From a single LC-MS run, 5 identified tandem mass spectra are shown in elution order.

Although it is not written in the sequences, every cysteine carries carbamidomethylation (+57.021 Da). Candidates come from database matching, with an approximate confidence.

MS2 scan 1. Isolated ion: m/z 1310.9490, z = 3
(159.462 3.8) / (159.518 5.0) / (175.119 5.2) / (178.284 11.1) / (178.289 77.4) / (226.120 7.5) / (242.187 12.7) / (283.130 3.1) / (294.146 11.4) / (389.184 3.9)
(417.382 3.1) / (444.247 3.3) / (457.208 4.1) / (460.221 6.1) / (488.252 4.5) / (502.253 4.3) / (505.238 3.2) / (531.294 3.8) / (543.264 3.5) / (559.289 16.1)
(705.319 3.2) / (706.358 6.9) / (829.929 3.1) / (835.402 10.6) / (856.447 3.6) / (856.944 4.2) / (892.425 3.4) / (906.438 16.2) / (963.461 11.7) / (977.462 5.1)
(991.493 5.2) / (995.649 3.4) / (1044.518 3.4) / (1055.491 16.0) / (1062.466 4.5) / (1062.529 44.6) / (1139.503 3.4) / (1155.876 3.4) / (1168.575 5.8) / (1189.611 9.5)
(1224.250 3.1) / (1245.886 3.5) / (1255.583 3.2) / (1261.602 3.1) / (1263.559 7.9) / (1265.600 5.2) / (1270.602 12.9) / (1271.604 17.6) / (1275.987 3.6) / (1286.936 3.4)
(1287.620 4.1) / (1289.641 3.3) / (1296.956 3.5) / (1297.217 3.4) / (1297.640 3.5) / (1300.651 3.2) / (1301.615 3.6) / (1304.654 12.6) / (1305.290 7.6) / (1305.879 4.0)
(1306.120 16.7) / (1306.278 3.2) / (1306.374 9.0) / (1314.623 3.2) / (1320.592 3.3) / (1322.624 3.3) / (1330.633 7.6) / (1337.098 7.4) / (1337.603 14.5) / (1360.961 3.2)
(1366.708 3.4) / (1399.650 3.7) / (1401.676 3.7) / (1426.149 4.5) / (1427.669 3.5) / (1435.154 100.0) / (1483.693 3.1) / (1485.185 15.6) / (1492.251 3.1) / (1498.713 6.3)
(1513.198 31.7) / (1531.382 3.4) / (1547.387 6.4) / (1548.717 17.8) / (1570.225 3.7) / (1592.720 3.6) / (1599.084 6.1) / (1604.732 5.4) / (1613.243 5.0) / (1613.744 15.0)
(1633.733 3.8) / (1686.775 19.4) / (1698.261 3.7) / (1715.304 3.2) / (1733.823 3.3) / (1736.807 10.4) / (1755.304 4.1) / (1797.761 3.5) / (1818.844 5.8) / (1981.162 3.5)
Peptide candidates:
* APQYVFEAGVPVFGVCYGMQTMAMQLGGHVEASNER (probable, 90%)
Elemental formula: C172H260N46O52S4 | Share of listed intensity explained: 47% | From protein: GMP synthase [glutamine-hydrolyzing] (guaA, P64295)
Peak labels: [(175.119, "y1 +R"), (505.238, "y4 +SNE"), (705.319, "y6 +EA"), (1055.491, "y10"), (1168.575, "y11 +L"), (1427.669, "y13 +MQ"), (1498.713, "y14 +A"), (1263.559, "y23 2+"), (1337.098, "y24 2+ +F"), (1435.154, "y26 2+ +PV"), (1513.198, "y28 2+ +GV"), (1548.717, "y29 2+ +A"), (1613.243, "y30 2+ +E"), (1686.775, "y31 2+ +F"), (460.221, "b4"), (559.289, "b5 +V"), (706.358, "b6 +F"), (835.402, "b7 +E"), (906.438, "b8 +A"), (963.461, "b9 +G"), (1062.529, "b10 +V"), (1426.149, "y26-H2O 2+"), (1044.518, "b10-H2O"), (531.294, "a5"), (226.120, "internal PQ"), (389.184, "internal PQY"), (488.252, "internal PQYV"), (1337.603, "y24 2+ iso1"), (1613.744, "y30 2+ iso1")]

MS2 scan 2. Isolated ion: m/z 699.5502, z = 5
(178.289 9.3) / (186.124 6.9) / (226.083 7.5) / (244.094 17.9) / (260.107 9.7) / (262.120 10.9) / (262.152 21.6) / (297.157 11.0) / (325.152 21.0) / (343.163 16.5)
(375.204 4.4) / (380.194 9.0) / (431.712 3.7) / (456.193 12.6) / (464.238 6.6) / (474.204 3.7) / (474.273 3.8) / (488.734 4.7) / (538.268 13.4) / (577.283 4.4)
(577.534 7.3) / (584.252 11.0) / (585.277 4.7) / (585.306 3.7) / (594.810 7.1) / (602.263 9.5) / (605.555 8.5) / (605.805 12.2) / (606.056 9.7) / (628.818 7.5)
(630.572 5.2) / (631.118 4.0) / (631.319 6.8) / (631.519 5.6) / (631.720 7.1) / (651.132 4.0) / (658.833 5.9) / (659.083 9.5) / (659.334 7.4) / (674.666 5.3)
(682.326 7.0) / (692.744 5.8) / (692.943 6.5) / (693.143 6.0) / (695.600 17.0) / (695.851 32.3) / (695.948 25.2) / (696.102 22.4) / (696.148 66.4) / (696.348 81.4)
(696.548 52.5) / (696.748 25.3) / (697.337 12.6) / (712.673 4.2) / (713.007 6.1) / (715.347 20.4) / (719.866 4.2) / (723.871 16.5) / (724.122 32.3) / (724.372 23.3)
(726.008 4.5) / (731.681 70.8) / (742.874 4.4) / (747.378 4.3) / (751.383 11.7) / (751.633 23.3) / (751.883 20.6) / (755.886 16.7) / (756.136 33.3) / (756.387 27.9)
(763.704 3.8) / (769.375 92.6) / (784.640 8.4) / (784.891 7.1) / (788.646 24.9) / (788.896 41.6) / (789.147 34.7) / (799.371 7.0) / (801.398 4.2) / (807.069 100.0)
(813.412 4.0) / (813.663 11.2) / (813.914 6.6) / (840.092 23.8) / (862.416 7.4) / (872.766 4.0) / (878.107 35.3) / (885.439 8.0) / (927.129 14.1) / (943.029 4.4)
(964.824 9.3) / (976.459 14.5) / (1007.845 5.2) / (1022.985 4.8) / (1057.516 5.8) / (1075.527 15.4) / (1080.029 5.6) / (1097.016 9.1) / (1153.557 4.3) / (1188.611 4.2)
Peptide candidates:
* ENVMQLFNVLLGDNHGLDIDTLDKDVAHDSR (confident, 99%)
Elemental formula: C149H237N43O52S | Share of listed intensity explained: 59% | From protein: Glycine dehydrogenase (decarboxylating) (gcvP, P33195)
Peak labels: [(262.152, "y2 +SR"), (585.277, "y5 +AHD"), (799.371, "y7 +DV"), (464.238, "y8 2+ +K"), (628.818, "y11 2+ +TLD"), (742.874, "y13 2+ +ID"), (885.439, "y16 2+ +GLD"), (712.673, "y19 3+ +DNH"), (1097.016, "y20 2+ +G"), (731.681, "y20 3+"), (1153.557, "y21 2+ +L"), (769.375, "y21 3+"), (807.069, "y22 3+ +L"), (840.092, "y23 3+ +V"), (878.107, "y24 3+ +N"), (927.129, "y25 3+ +F"), (964.824, "y26 3+ +L"), (631.118, "y28 5+ +MQ"), (244.094, "b2 +EN"), (343.163, "b3 +V"), (474.204, "b4 +M"), (602.263, "b5 +Q"), (715.347, "b6 +L"), (862.416, "b7 +F"), (976.459, "b8 +N"), (1075.527, "b9 +V"), (1188.611, "b10 +L"), (226.083, "b2-H2O"), (325.152, "b3-H2O"), (456.193, "b4-H2O"), (584.252, "b5-H2O"), (697.337, "b6-H2O"), (1057.516, "b9-H2O"), (695.948, "precursor-H2O 5+"), (696.148, "precursor-NH3 5+"), (260.107, "internal MQ"), (262.120, "internal FN"), (375.204, "internal LFN"), (474.273, "internal LFNV"), (631.319, "y28 5+ iso1"), (631.519, "y28 5+ iso2"), (631.720, "y28 5+ iso3"), (696.348, "precursor-NH3 5+ iso1"), (696.548, "precursor-NH3 5+ iso2"), (696.748, "precursor-NH3 5+ iso3"), (713.007, "y19 3+ iso1")]

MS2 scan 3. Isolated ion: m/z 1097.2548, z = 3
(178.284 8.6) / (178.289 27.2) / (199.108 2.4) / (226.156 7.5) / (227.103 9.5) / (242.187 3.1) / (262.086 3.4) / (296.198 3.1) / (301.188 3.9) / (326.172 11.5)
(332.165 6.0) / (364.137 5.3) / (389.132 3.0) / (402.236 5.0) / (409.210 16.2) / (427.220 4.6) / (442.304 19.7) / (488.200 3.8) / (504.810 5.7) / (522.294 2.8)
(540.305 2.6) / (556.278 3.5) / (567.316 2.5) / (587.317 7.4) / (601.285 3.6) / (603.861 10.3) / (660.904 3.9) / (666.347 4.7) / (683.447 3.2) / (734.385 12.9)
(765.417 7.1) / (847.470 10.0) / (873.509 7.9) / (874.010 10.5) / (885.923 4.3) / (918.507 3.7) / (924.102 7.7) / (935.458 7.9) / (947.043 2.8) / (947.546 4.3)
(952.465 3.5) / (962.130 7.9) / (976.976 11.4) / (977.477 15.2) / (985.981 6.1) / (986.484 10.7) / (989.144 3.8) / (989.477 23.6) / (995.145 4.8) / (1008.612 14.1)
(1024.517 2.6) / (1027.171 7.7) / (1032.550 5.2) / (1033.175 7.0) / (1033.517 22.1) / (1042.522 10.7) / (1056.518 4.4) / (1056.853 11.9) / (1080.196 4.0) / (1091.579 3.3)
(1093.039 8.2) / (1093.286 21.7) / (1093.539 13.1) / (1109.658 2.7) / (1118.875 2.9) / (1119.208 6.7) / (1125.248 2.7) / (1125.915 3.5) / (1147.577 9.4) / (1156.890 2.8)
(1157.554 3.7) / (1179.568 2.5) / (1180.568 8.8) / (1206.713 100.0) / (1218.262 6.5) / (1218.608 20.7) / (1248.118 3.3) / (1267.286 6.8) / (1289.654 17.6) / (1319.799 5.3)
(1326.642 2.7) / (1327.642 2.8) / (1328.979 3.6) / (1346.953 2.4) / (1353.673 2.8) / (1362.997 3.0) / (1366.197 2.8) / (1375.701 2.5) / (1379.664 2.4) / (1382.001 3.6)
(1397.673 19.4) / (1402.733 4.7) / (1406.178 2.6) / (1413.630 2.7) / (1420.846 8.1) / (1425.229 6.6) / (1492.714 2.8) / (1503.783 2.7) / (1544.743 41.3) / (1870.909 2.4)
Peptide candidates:
* SGDEVILEAQHFAFPEVTLPTPEVAAVPVVK (confident, 99%)
Elemental formula: C152H237N35O46 | Share of listed intensity explained: 48% | From protein: Anaerobic nitric oxide reductase transcription regulator NorR (norR, P37013)
Peak labels: [(442.304, "y4"), (683.447, "y7 +AAV"), (1008.612, "y10 +PEV"), (504.810, "y10 2+"), (1109.658, "y11 +T"), (1206.713, "y12 +P"), (603.861, "y12 2+"), (1319.799, "y13 +L"), (1420.846, "y14 +T"), (873.509, "y17 2+ +PEV"), (947.043, "y18 2+ +F"), (389.132, "b4"), (488.200, "b5 +V"), (601.285, "b6 +I"), (1179.568, "b11"), (1326.642, "b12 +F"), (1397.673, "b13 +A"), (1544.743, "b14 +F"), (885.923, "b16 2+ +PE"), (935.458, "b17 2+ +V"), (985.981, "b18 2+ +T"), (1379.664, "b13-H2O"), (976.976, "b18-H2O 2+"), (977.477, "b18-NH3 2+"), (1033.517, "b19-H2O 2+"), (1366.197, "b26-H2O 2+"), (1091.579, "precursor-NH3 3+"), (199.108, "internal PT"), (227.103, "internal PE"), (296.198, "internal VPV"), (326.172, "internal PEV"), (427.220, "internal PEVT"), (540.305, "internal PEVTL"), (567.316, "internal PEVAAV"), (874.010, "y17 2+ iso1"), (947.546, "y18 2+ iso1"), (986.484, "b18 2+ iso1"), (1327.642, "b12 iso1")]

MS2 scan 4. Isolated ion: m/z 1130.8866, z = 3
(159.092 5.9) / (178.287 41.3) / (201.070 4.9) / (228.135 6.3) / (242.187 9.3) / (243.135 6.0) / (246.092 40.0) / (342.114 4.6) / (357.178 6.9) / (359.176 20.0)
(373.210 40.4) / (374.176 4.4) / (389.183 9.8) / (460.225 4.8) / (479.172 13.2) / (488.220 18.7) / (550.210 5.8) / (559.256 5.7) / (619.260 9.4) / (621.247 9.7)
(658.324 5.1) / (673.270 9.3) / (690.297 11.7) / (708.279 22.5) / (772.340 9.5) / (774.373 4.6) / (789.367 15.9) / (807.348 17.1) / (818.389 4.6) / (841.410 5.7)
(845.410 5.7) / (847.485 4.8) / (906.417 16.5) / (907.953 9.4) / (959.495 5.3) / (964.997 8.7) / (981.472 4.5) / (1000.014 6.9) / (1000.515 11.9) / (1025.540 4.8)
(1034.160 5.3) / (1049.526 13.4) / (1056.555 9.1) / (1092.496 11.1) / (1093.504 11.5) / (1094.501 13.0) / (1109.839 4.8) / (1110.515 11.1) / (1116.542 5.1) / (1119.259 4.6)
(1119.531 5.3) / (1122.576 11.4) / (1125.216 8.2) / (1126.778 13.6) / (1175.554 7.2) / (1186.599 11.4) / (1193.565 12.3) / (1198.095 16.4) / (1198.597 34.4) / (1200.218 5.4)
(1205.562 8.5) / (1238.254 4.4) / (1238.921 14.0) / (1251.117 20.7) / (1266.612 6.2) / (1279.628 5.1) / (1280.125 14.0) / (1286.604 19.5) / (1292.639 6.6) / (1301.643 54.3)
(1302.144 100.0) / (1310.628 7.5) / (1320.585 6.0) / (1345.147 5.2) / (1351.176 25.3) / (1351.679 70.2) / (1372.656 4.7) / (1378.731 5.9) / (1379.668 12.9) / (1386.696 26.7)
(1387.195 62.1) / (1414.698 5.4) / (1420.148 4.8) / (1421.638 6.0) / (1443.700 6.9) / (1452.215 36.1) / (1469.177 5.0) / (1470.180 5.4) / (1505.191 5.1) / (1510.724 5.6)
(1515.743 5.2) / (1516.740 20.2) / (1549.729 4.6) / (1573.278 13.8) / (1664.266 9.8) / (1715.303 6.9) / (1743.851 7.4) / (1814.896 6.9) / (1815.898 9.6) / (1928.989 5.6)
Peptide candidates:
* MNLEMAVTEEMLAIAVETKPHFCCLVPEK (confident, 99%)
Elemental formula: C147H240N36O45S5 | Share of listed intensity explained: 57% | From protein: Pyridoxine 5'-phosphate synthase (pdxJ, P0A795)
Peak labels: [(373.210, "y3 +PEK"), (1286.604, "y10"), (1414.698, "y11 +K"), (1515.743, "y12 +T"), (1743.851, "y14 +VE"), (1814.896, "y15 +A"), (907.953, "y15 2+"), (1000.014, "y17 2+ +AI"), (1056.555, "y18 2+ +L"), (1186.599, "y20 2+ +EM"), (1251.117, "y21 2+ +E"), (1301.643, "y22 2+ +T"), (1351.176, "y23 2+ +V"), (1386.696, "y24 2+ +A"), (1452.215, "y25 2+ +M"), (1516.740, "y26 2+ +E"), (1573.278, "y27 2+ +L"), (246.092, "b2 +MN"), (359.176, "b3 +L"), (488.220, "b4 +E"), (619.260, "b5 +M"), (690.297, "b6 +A"), (789.367, "b7 +V"), (1292.639, "y22-H2O 2+"), (1443.700, "y25-NH3 2+"), (673.270, "b6-NH3"), (772.340, "b7-NH3"), (1549.729, "b27-NH3 2+"), (460.225, "a4"), (1125.216, "precursor-NH3 3+"), (357.178, "internal NLE"), (374.176, "internal LEM"), (1000.515, "y17 2+ iso1"), (1302.144, "y22 2+ iso1"), (1351.679, "y23 2+ iso1"), (1387.195, "y24 2+ iso1"), (1815.898, "y15 iso1")]

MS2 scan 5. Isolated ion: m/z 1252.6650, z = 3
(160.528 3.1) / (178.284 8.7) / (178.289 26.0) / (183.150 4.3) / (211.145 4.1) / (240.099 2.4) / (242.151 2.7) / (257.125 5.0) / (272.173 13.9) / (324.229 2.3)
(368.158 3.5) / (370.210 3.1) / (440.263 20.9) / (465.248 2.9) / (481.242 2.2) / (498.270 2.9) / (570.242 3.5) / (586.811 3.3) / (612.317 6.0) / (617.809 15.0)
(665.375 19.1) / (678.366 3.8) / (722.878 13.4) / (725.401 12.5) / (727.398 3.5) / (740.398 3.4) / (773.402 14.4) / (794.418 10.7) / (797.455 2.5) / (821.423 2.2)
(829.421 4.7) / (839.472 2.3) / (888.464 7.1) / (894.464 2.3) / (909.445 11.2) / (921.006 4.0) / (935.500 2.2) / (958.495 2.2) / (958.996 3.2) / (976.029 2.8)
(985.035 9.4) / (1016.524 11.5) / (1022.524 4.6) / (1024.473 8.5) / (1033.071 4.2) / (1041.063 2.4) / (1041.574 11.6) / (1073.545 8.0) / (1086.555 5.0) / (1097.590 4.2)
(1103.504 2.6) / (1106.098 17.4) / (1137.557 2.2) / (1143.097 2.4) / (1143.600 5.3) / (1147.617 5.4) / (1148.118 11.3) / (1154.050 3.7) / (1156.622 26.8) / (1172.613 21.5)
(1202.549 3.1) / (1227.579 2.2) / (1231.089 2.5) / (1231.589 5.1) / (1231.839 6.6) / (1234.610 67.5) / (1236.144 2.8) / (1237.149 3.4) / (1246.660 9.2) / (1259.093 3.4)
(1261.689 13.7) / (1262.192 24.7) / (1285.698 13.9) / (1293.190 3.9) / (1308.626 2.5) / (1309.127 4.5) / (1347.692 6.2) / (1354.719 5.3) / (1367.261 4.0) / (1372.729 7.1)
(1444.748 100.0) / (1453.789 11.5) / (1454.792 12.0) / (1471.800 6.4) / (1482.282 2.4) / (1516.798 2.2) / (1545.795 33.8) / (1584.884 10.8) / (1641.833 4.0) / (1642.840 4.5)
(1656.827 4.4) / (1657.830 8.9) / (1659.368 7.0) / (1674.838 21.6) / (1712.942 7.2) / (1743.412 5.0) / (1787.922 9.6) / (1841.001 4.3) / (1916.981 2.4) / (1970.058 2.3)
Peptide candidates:
* LVHDFIYQGVLSVLQQQLETPLPLDDEPQPAPR (confident, 99%)
Elemental formula: C171H267N43O52 | Share of listed intensity explained: 82% | From protein: DNA mismatch repair protein MutL (mutL, Q8XDN4)
Peak labels: [(272.173, "y2 +PR"), (440.263, "y4 +PA"), (665.375, "y6 +PQ"), (794.418, "y7 +E"), (909.445, "y8 +D"), (1024.473, "y9 +D"), (1137.557, "y10 +L"), (1234.610, "y11 +P"), (617.809, "y11 2+"), (1347.692, "y12 +L"), (1444.748, "y13 +P"), (722.878, "y13 2+"), (1545.795, "y14 +T"), (773.402, "y14 2+"), (1674.838, "y15 +E"), (1787.922, "y16 +L"), (894.464, "y16 2+"), (958.495, "y17 2+ +Q"), (1022.524, "y18 2+ +Q"), (1086.555, "y19 2+ +Q"), (1143.097, "y20 2+ +L"), (1236.144, "y22 2+ +SV"), (465.248, "b4"), (612.317, "b5 +F"), (725.401, "b6 +I"), (888.464, "b7 +Y"), (1016.524, "b8 +Q"), (1073.545, "b9 +G"), (1172.613, "b10 +V"), (586.811, "b10 2+"), (1285.698, "b11 +L"), (1372.729, "b12 +S"), (1471.800, "b13 +V"), (1584.884, "b14 +L"), (1712.942, "b15 +Q"), (1841.001, "b16 +Q"), (921.006, "b16 2+"), (985.035, "b17 2+ +Q"), (1041.574, "b18 2+ +L"), (1106.098, "b19 2+ +E"), (1156.622, "b20 2+ +T"), (1261.689, "b22 2+ +PL"), (1656.827, "y15-H2O"), (1354.719, "b12-H2O"), (1453.789, "b13-H2O"), (727.398, "b13-H2O 2+"), (976.029, "b17-H2O 2+"), (1033.071, "b18-NH3 2+"), (1097.590, "b19-NH3 2+"), (1147.617, "b20-H2O 2+"), (1148.118, "b20-NH3 2+"), (1246.660, "precursor-H2O 3+"), (183.150, "internal PL-CO"), (211.145, "internal PL"), (242.151, "internal LQ"), (257.125, "internal QQ"), (324.229, "internal LPL"), (370.210, "internal LQQ"), (498.270, "internal LQQQ"), (570.242, "internal PLDDE"), (958.996, "y17 2+ iso1"), (1143.600, "y20 2+ iso1"), (1262.192, "b22 2+ iso1"), (1454.792, "b13-H2O iso1")]

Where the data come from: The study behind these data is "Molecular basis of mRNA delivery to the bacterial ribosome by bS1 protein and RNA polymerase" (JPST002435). Sample: Escherichia coli. Experimental condition: fraction: peptide SEC fraction 5. Protein digestion was performed with trypsin. Acquired on Orbitrap Fusion Lumos with HCD.